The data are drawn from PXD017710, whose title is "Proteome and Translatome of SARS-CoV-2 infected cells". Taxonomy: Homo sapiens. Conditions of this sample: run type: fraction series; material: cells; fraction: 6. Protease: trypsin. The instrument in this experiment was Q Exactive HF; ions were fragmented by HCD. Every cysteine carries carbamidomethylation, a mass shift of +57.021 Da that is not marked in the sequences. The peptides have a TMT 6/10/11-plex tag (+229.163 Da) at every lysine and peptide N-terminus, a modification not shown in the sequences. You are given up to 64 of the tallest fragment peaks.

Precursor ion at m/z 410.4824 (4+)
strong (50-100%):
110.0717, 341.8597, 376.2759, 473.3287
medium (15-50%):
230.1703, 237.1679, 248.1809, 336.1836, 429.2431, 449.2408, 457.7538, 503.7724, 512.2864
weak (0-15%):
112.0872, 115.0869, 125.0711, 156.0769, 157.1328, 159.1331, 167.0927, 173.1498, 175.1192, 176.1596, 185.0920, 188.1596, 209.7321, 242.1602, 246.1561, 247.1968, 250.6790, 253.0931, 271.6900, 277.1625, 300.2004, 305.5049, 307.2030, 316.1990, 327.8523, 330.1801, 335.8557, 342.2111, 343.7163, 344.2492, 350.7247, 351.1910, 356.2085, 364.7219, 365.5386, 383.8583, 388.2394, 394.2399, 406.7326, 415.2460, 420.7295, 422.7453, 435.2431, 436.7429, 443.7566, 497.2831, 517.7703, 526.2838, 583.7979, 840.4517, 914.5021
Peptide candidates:
  RRGEEGHDPK, very strong, 99%
Calculated mass: 1637.9003 Da
Precursor error: +0.1 ppm
Explained intensity: 60%
Bond coverage: 8 of 9
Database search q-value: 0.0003
From protein: Heterogeneous nuclear ribonucleoprotein A3 (HNRNPA3, P51991)
Location: 20-29
Species: Homo sapiens
Precursor neutral mass: 1637.900 Da
Order not shown by the fragments: R1-R2
Assignments:
110.0717,imm H
112.0872,imm R-NH3
230.1703,cleaved tag
237.1679,y2^2
253.0931,internal-HD
271.6900,b2^2
300.2004,b3^2
305.5049,b6^3
351.1910,b7^3
356.2085,b4-NH3^2
364.7219,b4^2
376.2759,y1
420.7295,b5-NH3^2
429.2431,b5^2
449.2408,b6-NH3^2
457.7538,b6^2
473.3287,y2
517.7703,b7-NH3^2
526.2838,b7^2
583.7979,b8^2
840.4517,b5-NH3
914.5021,b6